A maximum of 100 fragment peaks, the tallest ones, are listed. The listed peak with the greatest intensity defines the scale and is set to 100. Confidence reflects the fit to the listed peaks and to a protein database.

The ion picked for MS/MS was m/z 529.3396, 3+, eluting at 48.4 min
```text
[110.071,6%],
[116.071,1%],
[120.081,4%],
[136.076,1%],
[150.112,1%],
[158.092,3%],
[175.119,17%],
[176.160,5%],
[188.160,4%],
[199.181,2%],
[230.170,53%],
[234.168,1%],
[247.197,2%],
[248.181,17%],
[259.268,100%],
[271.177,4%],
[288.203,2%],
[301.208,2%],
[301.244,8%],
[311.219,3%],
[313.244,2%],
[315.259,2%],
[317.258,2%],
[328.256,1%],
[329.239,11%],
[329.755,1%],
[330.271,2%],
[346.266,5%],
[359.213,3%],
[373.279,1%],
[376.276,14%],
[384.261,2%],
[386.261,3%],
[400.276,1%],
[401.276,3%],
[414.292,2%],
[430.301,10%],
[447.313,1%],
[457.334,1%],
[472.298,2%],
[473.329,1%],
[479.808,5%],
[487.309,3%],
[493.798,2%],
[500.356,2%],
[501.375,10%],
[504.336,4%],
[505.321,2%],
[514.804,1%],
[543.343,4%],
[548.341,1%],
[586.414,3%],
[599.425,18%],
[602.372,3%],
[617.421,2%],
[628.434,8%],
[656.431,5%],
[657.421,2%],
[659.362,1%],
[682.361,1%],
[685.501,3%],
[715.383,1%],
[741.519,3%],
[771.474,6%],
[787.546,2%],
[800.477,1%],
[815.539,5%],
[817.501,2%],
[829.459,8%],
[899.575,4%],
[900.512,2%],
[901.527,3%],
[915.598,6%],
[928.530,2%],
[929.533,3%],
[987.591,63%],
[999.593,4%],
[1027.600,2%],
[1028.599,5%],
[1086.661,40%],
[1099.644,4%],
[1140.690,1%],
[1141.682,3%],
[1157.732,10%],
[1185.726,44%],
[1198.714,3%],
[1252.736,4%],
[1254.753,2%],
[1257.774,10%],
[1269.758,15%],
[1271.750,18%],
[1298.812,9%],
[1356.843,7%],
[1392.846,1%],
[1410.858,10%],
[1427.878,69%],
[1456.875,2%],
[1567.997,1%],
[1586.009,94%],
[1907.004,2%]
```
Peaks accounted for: {"y1": 175.119, "y2": 288.203, "y4": 500.356, "y5": 599.425, "y7": 771.474, "y8": 900.512, "y9": 1257.774, "b1": 329.239, "b3": 815.539, "b5": 987.591, "b6": 1086.661, "b7": 1185.726, "b8": 1298.812, "y1-NH3": 158.092, "y2-NH3": 271.177, "y3-NH3": 384.261, "a1": 301.244, "a3": 787.546, "a7": 1157.732, "precursor": 1586.009, "int(K[TMT6plex]EGD)": 659.362, "intact tag": 230.170}
Putative IDs: {"[TMT6plex]-VK[TMT6plex]EGDVVIIR": "very strong, 99%"}
Mods: a TMT 6/10/11-plex tag on the N-terminus and a TMT 6/10/11-plex tag on K2; Calculated mass: 1584.9969 Da; Precursor error: +0.1 ppm; Explained intensity: 47%; Protein match: Dihydroxy-acid dehydratase (ilvD, P51785); Position in protein: 426-435; Neutral mass: 1584.997 Da

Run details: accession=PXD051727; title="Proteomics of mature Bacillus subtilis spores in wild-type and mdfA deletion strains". organism=Bacillus subtilis PY79. Recorded for this sample: strain: PY79; material: mature spores; extract: high pH reversed-phase peptide fraction; fraction: 5. Peptides were generated by digestion with trypsin. The mass spectrometer used for acquisition was Orbitrap Fusion.